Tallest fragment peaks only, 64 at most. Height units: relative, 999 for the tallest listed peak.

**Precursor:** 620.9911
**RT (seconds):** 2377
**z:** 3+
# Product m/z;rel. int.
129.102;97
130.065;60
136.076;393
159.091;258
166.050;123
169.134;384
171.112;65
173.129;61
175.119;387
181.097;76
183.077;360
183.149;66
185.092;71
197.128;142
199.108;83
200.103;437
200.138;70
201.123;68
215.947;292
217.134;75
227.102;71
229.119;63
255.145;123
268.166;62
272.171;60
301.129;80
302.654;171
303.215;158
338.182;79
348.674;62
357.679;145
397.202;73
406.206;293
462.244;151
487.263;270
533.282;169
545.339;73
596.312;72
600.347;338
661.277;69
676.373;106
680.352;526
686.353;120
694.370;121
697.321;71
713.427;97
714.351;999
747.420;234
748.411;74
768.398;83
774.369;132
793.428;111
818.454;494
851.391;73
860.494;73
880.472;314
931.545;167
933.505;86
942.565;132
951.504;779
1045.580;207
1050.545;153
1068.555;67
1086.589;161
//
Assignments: [(175.12, "y1 +R"), (462.24, "y3 +WT"), (533.28, "y4 +A"), (680.35, "y5 +F"), (793.43, "y6 +I"), (880.47, "y7 +S"), (951.50, "y8 +A"), (714.35, "b7"), (357.68, "b7 2+"), (406.21, "b8 2+ +P"), (1068.56, "b11 +VAS"), (933.51, "y8-H2O"), (697.32, "b7-NH3"), (348.67, "b7-H2O 2+"), (397.20, "b8-H2O 2+"), (1050.55, "b11-H2O"), (686.35, "a7"), (169.13, "internal-PV-CO"), (171.11, "internal-VA"), (173.13, "internal-SI-CO"), (181.10, "internal-PT-H2O"), (197.13, "internal-PV"), (199.11, "internal-PT"), (201.12, "internal-SI"), (268.17, "internal-PVA"), (159.09, "immonium W")]
Candidates, best first:
1. GRPTSTNPVASIFAWTR: very likely
Chemical formula: C83H129N25O24; Theoretical neutral mass: 1859.9642 Da; Error: -6.8 ppm; Intensity explained: 49%; Cleavages seen: 9 of 16; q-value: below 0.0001; Protein match: Isocitrate dehydrogenase [NADP] (EmuJ_001068500, A0A068YDW6); Species: Echinococcus multilocularis; Observed mass: 1859.951 Da; Order not fixed by the main ion series: G1-N7, W15-T16

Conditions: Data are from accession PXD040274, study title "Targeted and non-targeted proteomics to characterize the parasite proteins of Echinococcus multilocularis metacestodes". organism=Echinococcus multilocularis. Vesicle tissue lysed in 8 M urea, reduced, alkylated, short SDS-PAGE, lane cut into five slices, in-gel trypsin digestion; nanoLC C18 40-min gradient on Q Exactive, data-dependent top-10 label-free acquisition. Experimental condition: material: metacestode vesicle tissue; method: nanoLC C18, Q Exactive, data-dependent label-free. Proteolytic enzyme: trypsin. Fragmented using HCD.